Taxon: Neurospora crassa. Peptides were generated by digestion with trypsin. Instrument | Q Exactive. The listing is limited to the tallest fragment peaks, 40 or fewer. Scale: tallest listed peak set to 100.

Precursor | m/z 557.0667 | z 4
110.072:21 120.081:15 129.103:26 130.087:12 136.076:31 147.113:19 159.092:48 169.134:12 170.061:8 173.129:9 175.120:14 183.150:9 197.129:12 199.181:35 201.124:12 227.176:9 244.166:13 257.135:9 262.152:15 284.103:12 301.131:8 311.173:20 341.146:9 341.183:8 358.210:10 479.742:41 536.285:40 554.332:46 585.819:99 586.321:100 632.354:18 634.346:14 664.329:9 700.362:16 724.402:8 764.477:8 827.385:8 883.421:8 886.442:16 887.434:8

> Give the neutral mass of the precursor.
A neutral mass of 2224.238 Da follows from (m/z − 1.00728) × 4.

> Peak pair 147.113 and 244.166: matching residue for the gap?
gap=97.053; residue=proline (P); residue mass=97.053

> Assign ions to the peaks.
147.113 = y1 +K, 244.166 = y2 +P, 358.210 = y3 +N, 554.332 = y5 +PV, 764.477 = y7 +PI, 201.124 = b2 +SL, 479.742 = b9(2+), 536.285 = b10(2+) +L, 585.819 = b11(2+) +V, 634.346 = b12(2+) +P, 129.103 = y1-18, 130.087 = y1-17, 341.183 = y3-17, 173.129 = a2, 169.134 = internal VP-28, 197.129 = internal VP, 311.173 = internal PVN, 110.072 = Imm-H, 586.321 = b11(2+) iso1

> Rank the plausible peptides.
SLHSLDAPHLVPPPPIPVNPK [0.99]

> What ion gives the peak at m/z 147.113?
The peak at m/z 147.113 is assigned to y1, which represents the last residue (K), charge 1+.

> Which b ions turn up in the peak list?
b2, b9, b10, b11 and b12.

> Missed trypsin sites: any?
No site was missed.

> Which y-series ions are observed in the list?
y1, y2, y3, y5 and y7.